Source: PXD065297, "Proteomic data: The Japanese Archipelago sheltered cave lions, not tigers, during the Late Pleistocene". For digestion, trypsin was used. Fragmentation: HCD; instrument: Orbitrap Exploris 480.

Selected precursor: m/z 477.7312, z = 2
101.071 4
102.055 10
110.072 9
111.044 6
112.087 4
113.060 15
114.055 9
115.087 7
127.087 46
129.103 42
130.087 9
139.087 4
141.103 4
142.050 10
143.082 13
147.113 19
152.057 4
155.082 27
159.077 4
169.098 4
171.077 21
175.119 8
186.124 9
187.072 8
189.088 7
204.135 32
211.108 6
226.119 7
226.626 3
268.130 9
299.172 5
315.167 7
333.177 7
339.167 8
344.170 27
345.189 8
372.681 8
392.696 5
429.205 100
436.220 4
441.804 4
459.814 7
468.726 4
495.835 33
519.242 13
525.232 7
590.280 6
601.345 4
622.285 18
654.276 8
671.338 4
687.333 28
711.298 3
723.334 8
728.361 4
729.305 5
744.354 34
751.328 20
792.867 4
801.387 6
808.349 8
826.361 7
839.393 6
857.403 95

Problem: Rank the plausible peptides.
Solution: PPGPSGEEGK
Confidence: near certain

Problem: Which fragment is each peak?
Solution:
147.113	y1 +K
204.135	y2 +G
333.177	y3 +E
519.242	y5 +GE
857.403	y9
429.205	y9++
436.220	b5
622.285	b7 +GE
751.328	b8 +E
808.349	b9 +G
129.103	y1-H2O
130.087	y1-NH3
186.124	y2-H2O
315.167	y3-H2O
839.393	y9-H2O
723.334	a8
468.726	p-H2O++
339.167	internal PGPS
525.232	internal PGPSGE
102.055	imm E

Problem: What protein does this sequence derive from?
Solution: Collagen type I alpha 2 chain (COL1A2, A0A8C8XMR9, Panthera leo), residues 372 to 381; the same sequence is also encoded elsewhere (other genes: 1).

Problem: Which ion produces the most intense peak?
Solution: m/z 429.205: y9++, the last 9 residues (PGPSGEEGK), charge 2+.